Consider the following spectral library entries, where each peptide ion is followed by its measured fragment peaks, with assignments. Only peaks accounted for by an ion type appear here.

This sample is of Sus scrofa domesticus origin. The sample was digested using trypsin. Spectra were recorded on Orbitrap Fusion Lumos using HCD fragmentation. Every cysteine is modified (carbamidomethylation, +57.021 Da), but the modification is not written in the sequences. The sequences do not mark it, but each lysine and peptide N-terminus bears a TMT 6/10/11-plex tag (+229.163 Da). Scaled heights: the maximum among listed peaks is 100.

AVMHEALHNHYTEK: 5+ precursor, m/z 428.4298
110.07/96[immonium H] 136.08/53[immonium Y] 230.17/100[tag ion] 273.21/15[a1] 301.21/41[b1] 334.69/30[b4++] 372.28/19[a2] 376.28/64[y1] 385.21/10[y4++] 399.21/48[b5++]
400.28/70[b2] 434.73/41[b6++] 487.31/32[y2-H2O] 531.32/76[b3] 668.37/10[b4] 797.42/10[b5] 868.45/12[b6] 981.54/11[b7]
How sure: high, 99%

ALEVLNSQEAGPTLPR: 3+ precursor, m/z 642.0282
175.12/17[y1] 184.07/4[internal-NS-H2O] 202.08/5[internal-NS] 216.10/5[internal-SQ] 228.13/6[internal-LN] 230.17/36[tag ion] 238.12/6[internal-GPT-H2O] 255.15/19[y2-NH3] 256.13/6[internal-GPT] 272.17/23[y2]
273.21/4[a1] 301.21/11[b1] 385.26/6[y3] 414.29/17[b2] 486.30/7[y4] 515.34/10[a3] 543.33/100[b3] 583.36/21[y5] 640.38/35[y6] 711.41/41[y7]
755.49/35[b5] 822.45/4[y8-H2O] 840.46/24[y8] 869.53/13[b6] 951.49/6[y9-NH3] 968.52/6[y9] 1055.55/7[y10]
How sure: high, 99%

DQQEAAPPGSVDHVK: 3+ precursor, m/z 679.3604
110.07/13[immonium H] 230.17/44[tag ion] 242.11/11[internal-PGS] 253.09/12[internal-DH] 345.20/20[b1] 376.28/73[y1] 456.21/12[internal-PGSVD] 473.26/24[b2] 475.34/58[y2] 534.31/22[y8++]
553.26/18[internal-PPGSVD] 582.83/21[y9++] 601.31/44[b3] 612.40/55[y3] 702.36/21[a4] 727.43/22[y4] 730.36/99[b4] 773.40/20[a5] 801.39/100[b5] 844.44/19[a6]
872.43/74[b6] 970.55/11[y7] 1067.60/22[y8]
How sure: fairly high, 90%